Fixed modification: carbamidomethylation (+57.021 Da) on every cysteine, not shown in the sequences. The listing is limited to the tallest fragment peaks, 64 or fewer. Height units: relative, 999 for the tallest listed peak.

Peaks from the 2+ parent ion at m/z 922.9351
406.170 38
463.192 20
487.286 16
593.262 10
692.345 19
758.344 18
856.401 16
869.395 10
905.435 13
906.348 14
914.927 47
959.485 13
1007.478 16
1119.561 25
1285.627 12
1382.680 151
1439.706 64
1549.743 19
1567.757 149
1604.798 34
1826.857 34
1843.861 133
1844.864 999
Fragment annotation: 406.170 is b3, 463.192 is b4, 758.344 is b7, 959.485 is y8, 1285.627 is y11, 1382.680 is y12, 1439.706 is y13, 1549.743 is y14-H2O, 1567.757 is y14, 1844.864 is parent
Peptide candidates:
1) NYQGPPTQDDEILQAR	0.90
Modified residues: none | Chemical formula: C78H121N23O29 | Monoisotopic mass: 1843.8701 Da | Precursor mass error: -7.8 ppm | Bond coverage: 6 of 15 | Protein: Uncharacterized protein (PDIGIT_LOCUS9362, A0A9W4UL66) | Protein's organism: Periconia digitata | Neutral mass: 1843.856 Da

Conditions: Taxon: Periconia digitata. Experimental condition: strain: Y3 (CNCM I-4278); material: mycelium. Digestion: trypsin. Note that the instrument was timsTOF Pro.